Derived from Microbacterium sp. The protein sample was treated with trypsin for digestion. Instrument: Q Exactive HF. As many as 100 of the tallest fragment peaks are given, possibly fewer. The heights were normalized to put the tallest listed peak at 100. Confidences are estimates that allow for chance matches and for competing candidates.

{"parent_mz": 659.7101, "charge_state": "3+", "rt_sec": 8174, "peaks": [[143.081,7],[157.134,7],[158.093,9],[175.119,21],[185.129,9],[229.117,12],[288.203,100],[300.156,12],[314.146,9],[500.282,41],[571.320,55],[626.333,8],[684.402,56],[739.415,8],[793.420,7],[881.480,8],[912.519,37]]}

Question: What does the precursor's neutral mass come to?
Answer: 1976.108 Da, the result of (m/z minus 1.00728) times 3.

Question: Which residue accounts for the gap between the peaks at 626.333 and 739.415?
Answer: The two peaks differ by 113.082; this matches leucine or isoleucine (L/I), residue mass 113.084.

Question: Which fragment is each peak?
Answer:
- y1, 175.12
- y2, 288.20
- y4, 500.28
- y5, 571.32
- y6, 684.40
- y8, 912.52
- b3, 314.15
- b6, 626.33
- b7, 739.42
- b9, 881.48
- b8-17, 793.42
- a2, 158.09
- AA internal, 143.08
- AL-28 internal, 157.13
- AL internal, 185.13
- LD internal, 229.12
- ALD internal, 300.16

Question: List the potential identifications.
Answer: NAQLQALAAALDILAPDLR (prob. 99%)

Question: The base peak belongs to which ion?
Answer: mz=288.203; ion=y2; description=the last 2 residues (LR), charge 1+

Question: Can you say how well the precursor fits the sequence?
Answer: The calculated value is m/z 659.7091, and the resulting error is +1.5 ppm.

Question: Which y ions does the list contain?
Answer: y1, y2, y4, y5, y6 and y8.